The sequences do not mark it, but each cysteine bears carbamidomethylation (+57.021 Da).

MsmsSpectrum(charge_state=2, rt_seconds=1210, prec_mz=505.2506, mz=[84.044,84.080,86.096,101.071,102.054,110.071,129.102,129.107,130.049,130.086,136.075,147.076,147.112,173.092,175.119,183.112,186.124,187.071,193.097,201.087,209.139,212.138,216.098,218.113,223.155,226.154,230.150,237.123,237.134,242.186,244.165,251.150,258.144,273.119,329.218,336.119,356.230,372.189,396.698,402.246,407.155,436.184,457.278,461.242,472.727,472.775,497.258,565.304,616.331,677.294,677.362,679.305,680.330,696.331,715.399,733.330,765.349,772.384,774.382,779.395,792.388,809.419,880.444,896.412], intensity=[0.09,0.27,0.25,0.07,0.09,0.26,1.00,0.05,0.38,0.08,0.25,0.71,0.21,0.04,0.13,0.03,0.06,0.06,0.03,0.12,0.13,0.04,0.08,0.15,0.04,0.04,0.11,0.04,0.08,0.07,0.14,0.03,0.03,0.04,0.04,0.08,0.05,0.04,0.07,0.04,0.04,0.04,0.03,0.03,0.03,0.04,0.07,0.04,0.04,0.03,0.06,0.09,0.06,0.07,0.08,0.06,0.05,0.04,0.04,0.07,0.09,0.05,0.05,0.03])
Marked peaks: 147.076 (y1); 218.113 (y2); 896.412 (y8); 242.186 (b2); 356.230 (b3); 457.278 (b4); 677.362 (b6); 792.388 (b7); 396.698 (b7^2); 130.049 (y1-NH3); 201.087 (y2-NH3); 774.382 (b7-H2O); 273.119 (NTG internal); 336.119 (GYD internal); 407.155 (GYDA internal); 436.184 (NTGY internal); 84.044 (immonium Q-NH3); 84.080 (immonium K-NH3); 86.096 (immonium L/I); 101.071 (immonium Q); 136.075 (immonium Y)
Candidate sequences:
* LKNTGYDAQ 0.99
Formula: C43H68N12O16
Precursor mass error: -1.0 ppm
Intensity explained: 43%
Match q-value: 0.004
Observed mass: 1008.487 Da
Termini: one end was not made by the enzyme
Order not shown by the fragments: G5-Y6

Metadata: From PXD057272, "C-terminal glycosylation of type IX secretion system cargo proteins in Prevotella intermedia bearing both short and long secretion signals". Sample from Prevotella intermedia ATCC 25611 = DSM 20706. Sample details: strain: ATCC 25611; medium: brain-heart infusion and tryptic soy broth with hemin, vitamin K and cysteine; time: 24 h growth. The peptides result from digestion with trypsin. Mass spectrometer: Orbitrap Fusion Lumos.